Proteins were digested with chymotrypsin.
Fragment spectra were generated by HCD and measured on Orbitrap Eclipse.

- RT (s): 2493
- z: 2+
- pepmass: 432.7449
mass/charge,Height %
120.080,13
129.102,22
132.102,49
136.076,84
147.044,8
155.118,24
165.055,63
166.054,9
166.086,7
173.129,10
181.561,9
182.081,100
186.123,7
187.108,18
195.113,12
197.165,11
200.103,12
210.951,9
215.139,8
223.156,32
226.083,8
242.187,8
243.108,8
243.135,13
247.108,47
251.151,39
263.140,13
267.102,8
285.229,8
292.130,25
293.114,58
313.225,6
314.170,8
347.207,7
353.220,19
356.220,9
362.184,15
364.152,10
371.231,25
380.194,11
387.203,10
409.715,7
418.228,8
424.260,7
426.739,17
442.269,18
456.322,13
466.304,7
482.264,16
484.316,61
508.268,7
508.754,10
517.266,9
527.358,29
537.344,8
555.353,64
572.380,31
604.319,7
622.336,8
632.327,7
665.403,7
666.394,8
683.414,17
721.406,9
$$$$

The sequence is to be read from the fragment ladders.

The 2+ precursor at m/z 432.7449 corresponds to a neutral mass of 863.475 Da.

b series, reading in from the N-terminus, initial value a proton (1.007):
b2 242.187: +241.180 = a mass that would fit K + L/I
b3 371.231: +129.044 = E
b4 484.316: +113.085 = L/I
b5 555.353: +71.037 = A
b6 683.414: +128.061 = Q
From the last b ion up to MH+ less water: 163.06 = Y

Partial sequence: [gap 241.180]ELAQY. L stands for leucine or isoleucine, which have the same mass.

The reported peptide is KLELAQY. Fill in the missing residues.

241.180: KL, 241.179 by calculation
Total: 863.475 Da calculated, 863.475 Da from the precursor.

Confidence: 99%
Annotated peaks:
Y immonium 136.076
y1 182.081
b2 242.187
y2-H2O 292.130
y2-NH3 293.114
int. ELA 314.170
b3-H2O 353.220
int. LEL 356.220
y3-NH3 364.152
b3 371.231
a4 456.322
b4-H2O 466.304
b4 484.316
a5 527.358
b5-H2O 537.344
b5 555.353
b6-H2O 665.403
b6 683.414